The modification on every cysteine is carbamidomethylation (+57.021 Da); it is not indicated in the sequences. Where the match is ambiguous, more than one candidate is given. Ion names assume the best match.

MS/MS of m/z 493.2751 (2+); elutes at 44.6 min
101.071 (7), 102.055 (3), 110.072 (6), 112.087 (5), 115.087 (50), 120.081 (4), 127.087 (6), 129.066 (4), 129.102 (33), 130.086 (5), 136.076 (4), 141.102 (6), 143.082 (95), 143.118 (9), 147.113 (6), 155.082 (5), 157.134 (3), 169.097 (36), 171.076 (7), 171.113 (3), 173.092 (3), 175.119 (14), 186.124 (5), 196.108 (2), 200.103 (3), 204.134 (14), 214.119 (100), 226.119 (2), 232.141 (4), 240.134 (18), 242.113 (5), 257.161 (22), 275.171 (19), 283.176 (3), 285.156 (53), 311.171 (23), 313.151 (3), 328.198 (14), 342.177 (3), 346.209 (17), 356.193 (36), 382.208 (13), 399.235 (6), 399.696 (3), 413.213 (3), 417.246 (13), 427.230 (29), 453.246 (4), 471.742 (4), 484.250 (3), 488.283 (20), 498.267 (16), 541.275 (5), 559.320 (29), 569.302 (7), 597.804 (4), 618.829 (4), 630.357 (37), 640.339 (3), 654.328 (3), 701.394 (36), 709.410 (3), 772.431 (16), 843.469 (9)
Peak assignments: 214.12 is b3; 143.08 is b2; 285.16 is b4; 115.09 is a2; 630.36 is y7; 356.19 is b5; 701.39 is y8; 129.10 is y1-H2O; 559.32 is y6; 427.23 is b6; 257.16 is y2-H2O; 488.28 is y5; 275.17 is y2; 346.21 is y3; 498.27 is b7; 772.43 is y9; 328.20 is y3-H2O; 417.25 is y4; 843.47 is y10; 101.07 is immonium Q; 569.30 is b8; 147.11 is y1; 399.24 is y4-H2O; 130.09 is y1-NH3; 186.12 is a3; 342.18 is internal-AAAQ; 200.10 is internal-AQ; 640.34 is b9; 196.11 is b3-H2O
Candidate sequences:
  AAAAAAAAAAQK (0.99)
Modifications: none; Precursor error: +0.4 ppm; Cleavages seen: 10 of 11; Order not fixed by the main ion series: none

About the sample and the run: The sample was taken from Homo sapiens. Recorded for this sample: method: Q Exactive, nanoUPLC C18, data-dependent MS/MS; material: archaeological dental calculus; extract: FASP tryptic peptides. The data were collected using HCD fragmentation.